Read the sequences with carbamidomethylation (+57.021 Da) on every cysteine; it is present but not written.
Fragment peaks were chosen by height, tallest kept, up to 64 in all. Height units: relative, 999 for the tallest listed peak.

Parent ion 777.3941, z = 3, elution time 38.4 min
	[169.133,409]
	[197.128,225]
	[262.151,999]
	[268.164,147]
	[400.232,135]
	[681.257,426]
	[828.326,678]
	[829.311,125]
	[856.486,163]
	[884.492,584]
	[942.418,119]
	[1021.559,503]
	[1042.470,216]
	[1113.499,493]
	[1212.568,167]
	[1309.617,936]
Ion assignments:
169.13: int. PV-CO
197.13: int. PV
262.15: y2
268.16: int. PVA
400.23: b3
681.26: y6
828.33: y7
884.49: b8
1021.56: b9
1042.47: y9
1113.50: y10
1212.57: y11
1309.62: y12
Ranking:
1. RKDLTAAQHPVATLFGCSDSR (90%)
PTMs: only the fixed ones | Molecular formula: C98H160N32O32S | Monoisotopic mass: 2329.1597 Da | Protein match: Carbonic anhydrase (NMQ05_12100, A0ACD4B2T9)

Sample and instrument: Source organism: Microbacterium sp. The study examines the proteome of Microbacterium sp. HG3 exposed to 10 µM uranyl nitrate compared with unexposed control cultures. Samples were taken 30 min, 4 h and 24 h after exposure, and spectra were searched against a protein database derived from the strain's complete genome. Sample conditions: strain: HG3. Digestion protease: trypsin. MS used: Q Exactive HF.